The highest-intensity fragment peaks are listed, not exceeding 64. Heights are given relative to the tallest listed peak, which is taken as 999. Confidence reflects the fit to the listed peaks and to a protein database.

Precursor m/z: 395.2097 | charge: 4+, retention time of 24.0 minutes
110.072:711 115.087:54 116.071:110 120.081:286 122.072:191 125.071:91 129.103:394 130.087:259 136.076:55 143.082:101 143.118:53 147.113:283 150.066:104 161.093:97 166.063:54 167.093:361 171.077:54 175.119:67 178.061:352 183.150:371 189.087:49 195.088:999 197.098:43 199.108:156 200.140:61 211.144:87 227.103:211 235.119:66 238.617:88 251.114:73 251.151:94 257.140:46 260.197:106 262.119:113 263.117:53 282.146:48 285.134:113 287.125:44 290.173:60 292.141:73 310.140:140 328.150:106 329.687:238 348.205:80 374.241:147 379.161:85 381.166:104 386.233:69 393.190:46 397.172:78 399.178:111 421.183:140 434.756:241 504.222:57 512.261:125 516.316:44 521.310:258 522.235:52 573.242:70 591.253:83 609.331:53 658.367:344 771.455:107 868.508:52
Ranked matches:
  GHPETSTPLHFNLK [very high]
Modifications: none
Molecular formula: C71H108N20O21
Theoretical neutral mass: 1576.7998 Da
Bonds covered: 11 of 13
Protein: Apolipophorins (Q9U943)
Position in protein: 931-944
Residues whose order the peaks leave open: G1-H2, S6-T7
Peak identities: 147.11 -> y(1) +K | 260.20 -> y(2) +L | 374.24 -> y(3) +N | 521.31 -> y(4) +F | 658.37 -> y(5) +H | 329.69 -> y(5)^2 | 771.46 -> y(6) +L | 386.23 -> y(6)^2 | 868.51 -> y(7) +P | 434.76 -> y(7)^2 | 290.17 -> y(7)^3 | 195.09 -> b(2) +GH | 292.14 -> b(3) +P | 421.18 -> b(4) +E | 522.24 -> b(5) +T | 129.10 -> y(1)-H2O | 130.09 -> y(1)-NH3 | 504.22 -> b(5)-H2O | 591.25 -> b(6)-H2O | 167.09 -> a(2) | 393.19 -> a(4) | 161.09 -> int. TS-CO | 171.08 -> int. TS-H2O | 183.15 -> int. PL-CO | 189.09 -> int. TS | 199.11 -> int. TP | 211.14 -> int. PL | 227.10 -> int. PE | 235.12 -> int. HP | 251.15 -> int. LH | 257.14 -> int. HF-CO | 262.12 -> int. FN | 285.13 -> int. HF | 310.14 -> int. PET-H2O | 328.15 -> int. PET | 348.21 -> int. PLH | 399.18 -> int. HFN | 512.26 -> int. LHFN | 110.07 -> immonium H | 120.08 -> immonium F

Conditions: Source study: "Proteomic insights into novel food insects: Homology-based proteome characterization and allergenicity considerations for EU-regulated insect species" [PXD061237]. Sample conditions: material: dried whole insect powder. The protease used was trypsin. MS instrument: Q Exactive HF.